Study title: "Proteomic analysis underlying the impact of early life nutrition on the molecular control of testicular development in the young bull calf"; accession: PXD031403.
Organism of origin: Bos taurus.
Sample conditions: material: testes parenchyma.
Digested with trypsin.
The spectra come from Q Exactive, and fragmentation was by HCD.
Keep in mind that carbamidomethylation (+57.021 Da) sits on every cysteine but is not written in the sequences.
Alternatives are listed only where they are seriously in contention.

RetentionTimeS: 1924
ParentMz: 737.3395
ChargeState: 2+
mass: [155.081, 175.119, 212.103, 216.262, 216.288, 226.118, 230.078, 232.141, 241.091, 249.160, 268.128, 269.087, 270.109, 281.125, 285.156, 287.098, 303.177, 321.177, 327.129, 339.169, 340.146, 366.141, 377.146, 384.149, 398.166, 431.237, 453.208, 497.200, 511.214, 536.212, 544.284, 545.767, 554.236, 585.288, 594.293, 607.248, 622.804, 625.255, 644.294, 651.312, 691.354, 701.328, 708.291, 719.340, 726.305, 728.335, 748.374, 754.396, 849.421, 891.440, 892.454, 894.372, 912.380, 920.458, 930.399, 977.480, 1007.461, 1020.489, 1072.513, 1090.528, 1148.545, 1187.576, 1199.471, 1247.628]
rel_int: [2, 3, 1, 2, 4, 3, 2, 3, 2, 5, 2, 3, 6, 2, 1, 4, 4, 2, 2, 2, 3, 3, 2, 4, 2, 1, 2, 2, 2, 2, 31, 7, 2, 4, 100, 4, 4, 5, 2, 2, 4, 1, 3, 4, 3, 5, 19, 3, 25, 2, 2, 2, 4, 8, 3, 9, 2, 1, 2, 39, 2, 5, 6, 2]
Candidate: GDGGPP(ox)GATGFP(ox)GAAGR, probability 90%
PTMs: oxidation on P6 and oxidation on P12; Elemental formula: C61H92N20O23; Calculated monoisotopic mass: 1472.6644 Da; Share of listed intensity explained: 83%; Cleavages seen: 14 of 16; Protein: Collagen alpha-2(I) chain (COL1A2, P02465); Protein positions: 776-792; Species: Bos taurus; Measured neutral mass: 1472.664 Da
Ion assignments: y13^2 (594.293), y12 (1090.528), y6 (544.284), y9 (849.421), y8 (748.374), y11 (977.480), y10 (920.458), y12^2 (545.767), y13 (1187.576), b8 (625.255), p-H2O^2 (728.335), y13-H2O^2 (585.288), y7 (691.354), y14^2 (622.804), b5 (384.149), b11-H2O (912.380), b4 (287.098), b8-H2O (607.248), y3 (303.177), b5-H2O (366.141), b11 (930.399), y2 (232.141), b4-H2O (269.087), y1 (175.119), b9 (726.305), b9-H2O (708.291), int(GP) (155.081), int(PP(ox)GA) (339.169), b6 (497.200), y15^2 (651.312), b3 (230.078), y12-H2O (1072.513), int(DGGP) (327.129), b7-H2O (536.212), int(GPP(ox)) (268.128), int(GGP) (212.103), y5 (431.237)